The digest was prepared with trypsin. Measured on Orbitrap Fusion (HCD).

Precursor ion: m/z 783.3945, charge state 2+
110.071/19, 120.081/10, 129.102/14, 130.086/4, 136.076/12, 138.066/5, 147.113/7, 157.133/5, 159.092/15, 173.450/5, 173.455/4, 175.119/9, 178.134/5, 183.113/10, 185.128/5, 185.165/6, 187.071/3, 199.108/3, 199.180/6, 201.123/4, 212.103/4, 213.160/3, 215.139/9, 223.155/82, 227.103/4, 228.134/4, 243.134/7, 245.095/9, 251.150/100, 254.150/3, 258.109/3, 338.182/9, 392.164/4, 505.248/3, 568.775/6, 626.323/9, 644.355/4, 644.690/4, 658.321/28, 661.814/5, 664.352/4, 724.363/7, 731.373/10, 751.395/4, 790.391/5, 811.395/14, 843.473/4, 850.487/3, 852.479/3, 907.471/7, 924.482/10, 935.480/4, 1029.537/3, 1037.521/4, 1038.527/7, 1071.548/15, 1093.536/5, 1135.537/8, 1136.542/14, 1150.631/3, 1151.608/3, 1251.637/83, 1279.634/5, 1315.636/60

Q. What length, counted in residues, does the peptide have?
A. 13 residues long.

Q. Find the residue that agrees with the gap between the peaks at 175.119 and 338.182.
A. Spacing 163.063 -> tyrosine (Y), residue mass 163.063.

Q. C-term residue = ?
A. R, that is, arginine.

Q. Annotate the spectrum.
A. imm. H (110.071); imm. F (120.081); imm. Y (136.076); y1 (175.119); int(LS-H2O) (183.113); int(LS) (201.123); a2 (223.155); int(PM[Oxidation]) (245.095); b2 (251.150); y2 (338.182); int(PM[Oxidation]F) (392.164); int(LPM[Oxidation]F) (505.248); y11-CH4SO++ (626.323); y11++ (658.321); y6 (724.363); parent-CH4SO++ (751.395); y7 (811.395); y8 (924.482); y9 (1071.548); y11-CH4SO (1251.637); y11 (1315.636)

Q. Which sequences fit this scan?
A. HLPM[Oxidation]FLSGLSEYR
Probability: 99%

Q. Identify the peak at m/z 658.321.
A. The peak at m/z 658.321 is y11++: the last 11 residues (PMFLSGLSEYR), charge 2+.

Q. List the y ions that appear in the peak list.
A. y1, y2, y6, y7, y8, y9 and y11.

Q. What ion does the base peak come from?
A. The ion observed at m/z 251.150 is b2. It represents the first 2 residues (HL), charge 1+.